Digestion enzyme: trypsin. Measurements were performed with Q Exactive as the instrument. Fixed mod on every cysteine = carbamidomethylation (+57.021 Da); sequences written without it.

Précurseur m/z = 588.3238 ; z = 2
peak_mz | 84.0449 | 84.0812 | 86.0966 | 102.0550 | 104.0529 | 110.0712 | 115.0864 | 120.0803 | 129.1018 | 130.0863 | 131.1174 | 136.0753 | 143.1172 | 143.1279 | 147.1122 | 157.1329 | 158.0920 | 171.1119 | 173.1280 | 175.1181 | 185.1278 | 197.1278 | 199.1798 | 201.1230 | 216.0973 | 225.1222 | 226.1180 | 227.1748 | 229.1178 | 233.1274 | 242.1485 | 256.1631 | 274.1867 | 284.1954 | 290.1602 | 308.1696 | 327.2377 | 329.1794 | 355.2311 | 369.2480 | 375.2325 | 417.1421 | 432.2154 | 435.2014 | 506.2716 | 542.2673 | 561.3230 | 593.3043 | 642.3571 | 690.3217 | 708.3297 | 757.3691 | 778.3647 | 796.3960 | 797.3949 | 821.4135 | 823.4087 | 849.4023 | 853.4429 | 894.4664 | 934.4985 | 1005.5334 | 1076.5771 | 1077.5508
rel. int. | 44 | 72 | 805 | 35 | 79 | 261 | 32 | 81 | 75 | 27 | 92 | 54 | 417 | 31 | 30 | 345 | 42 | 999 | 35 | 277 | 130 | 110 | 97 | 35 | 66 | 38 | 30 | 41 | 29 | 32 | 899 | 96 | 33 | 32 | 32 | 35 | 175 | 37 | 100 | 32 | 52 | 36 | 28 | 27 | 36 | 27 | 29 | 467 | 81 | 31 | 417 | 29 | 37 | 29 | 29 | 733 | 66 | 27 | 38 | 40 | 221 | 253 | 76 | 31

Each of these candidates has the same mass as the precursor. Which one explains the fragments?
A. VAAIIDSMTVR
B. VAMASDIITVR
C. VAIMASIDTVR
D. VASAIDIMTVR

Best fit: A

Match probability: 0.99
Labelled peaks:
| m/z | ion |
|---|---|
| 171.11 | b2 |
| 242.15 | b3 |
| 86.10 | immonium L/I |
| 821.41 | y7 |
| 593.30 | y5 |
| 143.12 | a2 |
| 708.33 | y6 |
| 157.13 | int. AI-CO |
| 175.12 | y1 |
| 1005.53 | y9 |
| 934.50 | y8 |
| 327.24 | a4 |
| 185.13 | int. AI |
| 355.23 | b4 |
| 199.18 | int. II-CO |
| 256.16 | int. AAI |
| 104.05 | immonium M |
| 1076.58 | y10 |
| 375.23 | y3 |
| 158.09 | y1-NH3 |
| 227.17 | int. II |
| 506.27 | y4 |
| 201.12 | int. TV |
| 173.13 | int. TV-CO |
| 274.19 | y2 |
| 369.25 | int. AAII |
| 690.32 | y6-H2O |
| 229.12 | int. ID |